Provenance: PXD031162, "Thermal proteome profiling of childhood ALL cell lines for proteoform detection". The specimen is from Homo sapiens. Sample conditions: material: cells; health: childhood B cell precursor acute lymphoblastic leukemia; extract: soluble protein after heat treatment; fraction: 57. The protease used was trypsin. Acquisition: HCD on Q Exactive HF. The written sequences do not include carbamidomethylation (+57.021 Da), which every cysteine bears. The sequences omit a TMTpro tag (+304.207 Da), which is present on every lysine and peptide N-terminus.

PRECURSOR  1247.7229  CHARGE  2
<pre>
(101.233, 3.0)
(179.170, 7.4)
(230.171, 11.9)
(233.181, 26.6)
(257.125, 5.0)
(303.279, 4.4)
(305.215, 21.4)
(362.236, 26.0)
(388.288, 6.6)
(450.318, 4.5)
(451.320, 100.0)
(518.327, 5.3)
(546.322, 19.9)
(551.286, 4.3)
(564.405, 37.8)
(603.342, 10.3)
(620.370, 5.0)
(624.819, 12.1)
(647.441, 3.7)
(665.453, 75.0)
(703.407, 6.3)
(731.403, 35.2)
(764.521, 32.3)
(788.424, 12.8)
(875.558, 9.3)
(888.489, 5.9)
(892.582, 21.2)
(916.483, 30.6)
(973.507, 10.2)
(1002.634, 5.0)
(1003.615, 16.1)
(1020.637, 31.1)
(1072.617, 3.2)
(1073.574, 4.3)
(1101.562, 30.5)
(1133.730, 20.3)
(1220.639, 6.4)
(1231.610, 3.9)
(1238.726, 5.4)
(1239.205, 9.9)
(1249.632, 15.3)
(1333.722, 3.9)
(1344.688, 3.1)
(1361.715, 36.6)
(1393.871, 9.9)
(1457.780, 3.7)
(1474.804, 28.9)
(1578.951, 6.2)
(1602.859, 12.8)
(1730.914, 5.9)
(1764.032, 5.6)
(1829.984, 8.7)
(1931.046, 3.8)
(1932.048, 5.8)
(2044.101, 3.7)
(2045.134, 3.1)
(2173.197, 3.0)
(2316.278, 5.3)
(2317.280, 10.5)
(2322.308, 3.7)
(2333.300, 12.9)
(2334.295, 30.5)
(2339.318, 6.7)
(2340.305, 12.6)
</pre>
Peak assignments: 257.13 is int QQ | 305.22 is cleaved tag | 362.24 is b1 | 451.32 is y1 | 518.33 is a3 | 546.32 is b3 | 564.41 is y2 | 603.34 is b4 | 647.44 is y3-H2O | 665.45 is y3 | 703.41 is a5 | 731.40 is b5 | 764.52 is y4 | 788.42 is b6 | 875.56 is y5-NH3 | 888.49 is a7 | 892.58 is y5 | 916.48 is b7 | 973.51 is b8 | 1002.63 is y6-H2O | 1003.62 is y6-NH3 | 1020.64 is y6 | 1073.57 is a9 | 1101.56 is b9 | 1133.73 is y7 | 1231.61 is b10-NH3 | 1239.21 is precursor-NH3²⁺ | 1333.72 is a11 | 1344.69 is b11-NH3 | 1361.72 is b11 | 1393.87 is y9 | 1457.78 is b12-NH3 | 1474.80 is b12 | 1578.95 is y11 | 1602.86 is b13 | 1730.91 is b14 | 1764.03 is y13 | 1829.98 is b15 | 1931.05 is b16 | 1932.05 is b16 13C | 2044.10 is b17
Matches: {"GPSGQGQGQFLIQQVTLK": "99%"}
Molecular formula: C99[13C]14H186N26[15N]4O32 | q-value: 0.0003 | Species: Homo sapiens | Neutral mass: 2493.431 Da | Residues whose order the peaks leave open: P2-S3, F10-L11